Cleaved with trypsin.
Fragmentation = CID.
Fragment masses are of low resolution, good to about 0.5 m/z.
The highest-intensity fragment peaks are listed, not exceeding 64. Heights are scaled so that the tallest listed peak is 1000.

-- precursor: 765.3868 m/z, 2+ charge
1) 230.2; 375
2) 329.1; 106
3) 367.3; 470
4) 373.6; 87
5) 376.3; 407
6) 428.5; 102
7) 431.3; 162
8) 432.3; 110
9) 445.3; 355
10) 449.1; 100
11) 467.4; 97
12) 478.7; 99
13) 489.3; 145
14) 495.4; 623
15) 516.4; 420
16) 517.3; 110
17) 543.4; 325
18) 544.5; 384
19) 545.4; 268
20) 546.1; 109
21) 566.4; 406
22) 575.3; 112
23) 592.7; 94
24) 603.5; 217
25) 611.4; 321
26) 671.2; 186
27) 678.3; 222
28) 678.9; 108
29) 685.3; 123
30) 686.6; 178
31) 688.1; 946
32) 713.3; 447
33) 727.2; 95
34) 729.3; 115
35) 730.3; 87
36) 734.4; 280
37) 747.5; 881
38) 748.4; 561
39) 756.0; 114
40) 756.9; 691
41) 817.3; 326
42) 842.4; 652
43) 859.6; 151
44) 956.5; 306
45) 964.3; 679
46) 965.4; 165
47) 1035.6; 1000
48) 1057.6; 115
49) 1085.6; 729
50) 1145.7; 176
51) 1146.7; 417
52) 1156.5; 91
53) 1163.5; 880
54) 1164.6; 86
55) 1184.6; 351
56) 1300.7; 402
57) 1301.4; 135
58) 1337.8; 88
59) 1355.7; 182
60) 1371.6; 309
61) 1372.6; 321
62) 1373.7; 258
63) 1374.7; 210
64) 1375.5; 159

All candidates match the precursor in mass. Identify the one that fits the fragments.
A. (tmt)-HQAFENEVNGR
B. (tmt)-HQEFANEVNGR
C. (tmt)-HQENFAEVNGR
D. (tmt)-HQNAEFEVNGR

(tmt)-HQAFENEVNGR, choice A.

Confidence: near certain
Fragment matches:
y4: 445.3
y6: 688.1
y7: 817.3
y8: 964.3
y9: 1035.6
y10: 1163.5
b1: 367.3
b2: 495.4
b3: 566.4
b4: 713.3
b5: 842.4
b6: 956.5
b6(2+): 478.7
b7: 1085.6
b7(2+): 543.4
b8: 1184.6
b10: 1355.7
b10(2+): 678.3
y3-NH3: 329.1
y6-NH3: 671.2
a2: 467.4
a4: 685.3
a7: 1057.6
parent-H2O(2+): 756.9
y8 M+1: 965.4
y10 M+1: 1164.6